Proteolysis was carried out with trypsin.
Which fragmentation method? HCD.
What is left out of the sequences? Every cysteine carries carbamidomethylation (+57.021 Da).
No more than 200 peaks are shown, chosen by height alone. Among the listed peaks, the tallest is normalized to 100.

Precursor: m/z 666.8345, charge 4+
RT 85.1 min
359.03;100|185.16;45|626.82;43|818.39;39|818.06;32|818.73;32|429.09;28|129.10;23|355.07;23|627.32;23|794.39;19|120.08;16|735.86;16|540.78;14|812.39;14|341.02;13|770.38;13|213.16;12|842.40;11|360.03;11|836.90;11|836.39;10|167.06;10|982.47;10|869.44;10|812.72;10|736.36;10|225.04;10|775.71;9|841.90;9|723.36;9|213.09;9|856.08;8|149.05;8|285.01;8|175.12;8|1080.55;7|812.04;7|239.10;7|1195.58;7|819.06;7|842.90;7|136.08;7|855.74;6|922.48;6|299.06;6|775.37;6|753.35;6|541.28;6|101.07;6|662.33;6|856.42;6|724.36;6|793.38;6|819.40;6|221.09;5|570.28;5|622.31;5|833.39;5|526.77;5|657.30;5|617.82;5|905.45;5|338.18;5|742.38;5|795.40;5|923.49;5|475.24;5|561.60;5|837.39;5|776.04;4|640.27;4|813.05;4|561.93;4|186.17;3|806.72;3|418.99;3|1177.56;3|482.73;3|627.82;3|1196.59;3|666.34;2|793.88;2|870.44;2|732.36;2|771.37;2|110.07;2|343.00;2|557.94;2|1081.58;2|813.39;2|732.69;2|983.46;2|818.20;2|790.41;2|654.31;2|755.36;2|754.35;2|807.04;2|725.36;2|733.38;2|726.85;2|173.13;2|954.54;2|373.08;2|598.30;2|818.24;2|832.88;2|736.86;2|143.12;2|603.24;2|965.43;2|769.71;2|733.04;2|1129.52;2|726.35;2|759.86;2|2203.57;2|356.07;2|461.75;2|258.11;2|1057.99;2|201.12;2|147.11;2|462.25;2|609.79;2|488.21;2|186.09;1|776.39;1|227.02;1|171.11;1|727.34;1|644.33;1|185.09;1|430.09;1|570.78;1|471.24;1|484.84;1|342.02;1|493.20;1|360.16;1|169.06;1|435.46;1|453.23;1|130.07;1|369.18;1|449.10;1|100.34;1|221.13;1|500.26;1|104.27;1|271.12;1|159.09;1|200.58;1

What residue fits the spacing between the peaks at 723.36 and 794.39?
Gap 71.03: alanine (A), residue mass 71.04.

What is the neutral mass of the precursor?
2663.309 Da = 4 × (m/z − 1.00728).

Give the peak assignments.
175.12 y1; 338.18 y2; 475.24 y3; 622.31 y4; 723.36 y5; 794.39 y6; 922.48 y7; 461.75 y7++; 1080.55 y9; 540.78 y9++; 1195.58 y10; 598.30 y10++; 662.33 y11++; 735.86 y12++; 793.38 y13++; 841.90 y14++; 561.60 y14+++; 732.36 y19+++; 775.37 y20+++; 818.06 y21+++; 855.74 y22+++; 213.16 b2; 869.44 b8; 776.39 b21+++; 905.45 y7-NH3; 1177.56 y10-H2O; 832.88 y14-H2O++; 833.39 y14-NH3++; 982.47 y17-H2O++; 812.39 b15-H2O++; 185.16 a2; 185.09 internal PD-CO; 213.09 internal PD; 258.11 internal QE; 360.16 internal PDF; 488.21 internal PDFQ; 603.24 internal PDFQD; 101.07 Imm-Q; 110.07 Imm-H; 120.08 Imm-F; 136.08 Imm-Y; 186.17 a2 iso1; 462.25 y7++ iso1; 541.28 y9++ iso1; 561.93 y14+++ iso1; 724.36 y5 iso1; 725.36 y5 iso2; 732.69 y19+++ iso1; 736.36 y12++ iso1; 736.86 y12++ iso2; 775.71 y20+++ iso1; 776.04 y20+++ iso2; 793.88 y13++ iso1; 795.40 y6 iso1; 818.39 y21+++ iso1; 818.73 y21+++ iso2; 819.06 y21+++ iso3; 842.40 y14++ iso1; 842.90 y14++ iso2; 856.08 y22+++ iso1; 856.42 y22+++ iso2; 870.44 b8 iso1; 923.49 y7 iso1; 1196.59 y10 iso1

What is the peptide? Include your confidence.
VIQEGRGELPDFQDGTKATFHYR
Match probability: 99%

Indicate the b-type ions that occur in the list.
b2, b8 and b21.